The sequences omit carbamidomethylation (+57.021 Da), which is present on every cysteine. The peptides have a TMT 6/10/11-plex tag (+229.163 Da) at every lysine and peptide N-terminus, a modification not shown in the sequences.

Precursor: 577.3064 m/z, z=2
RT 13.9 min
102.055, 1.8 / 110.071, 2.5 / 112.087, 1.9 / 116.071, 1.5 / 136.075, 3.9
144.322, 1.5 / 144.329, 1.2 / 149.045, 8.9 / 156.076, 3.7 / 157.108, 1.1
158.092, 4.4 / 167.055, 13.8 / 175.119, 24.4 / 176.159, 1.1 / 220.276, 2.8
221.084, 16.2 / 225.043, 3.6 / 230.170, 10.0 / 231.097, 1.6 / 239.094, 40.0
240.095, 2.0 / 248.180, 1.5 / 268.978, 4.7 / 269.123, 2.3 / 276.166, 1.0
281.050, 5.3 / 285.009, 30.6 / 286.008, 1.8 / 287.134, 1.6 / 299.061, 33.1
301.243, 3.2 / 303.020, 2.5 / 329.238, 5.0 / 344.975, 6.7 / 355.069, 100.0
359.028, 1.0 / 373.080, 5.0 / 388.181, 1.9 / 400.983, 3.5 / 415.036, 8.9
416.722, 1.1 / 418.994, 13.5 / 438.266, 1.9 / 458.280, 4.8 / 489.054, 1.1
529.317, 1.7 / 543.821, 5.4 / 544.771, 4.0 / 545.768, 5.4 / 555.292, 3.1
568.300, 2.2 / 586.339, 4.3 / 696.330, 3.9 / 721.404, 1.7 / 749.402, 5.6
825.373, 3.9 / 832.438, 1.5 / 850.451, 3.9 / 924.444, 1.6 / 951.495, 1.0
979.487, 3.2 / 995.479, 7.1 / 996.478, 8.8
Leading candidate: VEAGYTER [confident]
Chemical formula: C47[13C]4H81N12[15N]O17 | Precursor error: +0.4 ppm | Share of listed intensity explained: 21% | Source protein: Polysaccharide biosynthesis enzyme WcbI domain-containing protein (DQK91_13540, A0A6P1ZF98) | Location: 164-171 | Neutral mass: 1152.598 Da | Residues whose order the peaks leave open: none
Assignments:
  102.055 Imm-E
  112.087 Imm-R-NH3
  136.075 Imm-Y
  157.108 y1-H2O
  158.092 y1-NH3
  175.119 y1
  230.170 intact tag
  287.134 y2-NH3
  301.243 a1
  329.238 b1
  388.181 y3-NH3
  458.280 b2
  529.317 b3
  568.300 precursor-H2O^2+
  586.339 b4
  696.330 y6
  721.404 a5
  749.402 b5
  825.373 y7
  832.438 b6-H2O
  850.451 b6
  951.495 a7
  979.487 b7

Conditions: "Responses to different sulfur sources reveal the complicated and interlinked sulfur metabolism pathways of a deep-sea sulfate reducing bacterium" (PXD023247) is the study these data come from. The sample was obtained from Oceanidesulfovibrio marinus. The sample: run type: fraction series; strain: CS1; material: cells. Proteolytic enzyme: trypsin. Acquisition: HCD on Q Exactive Plus.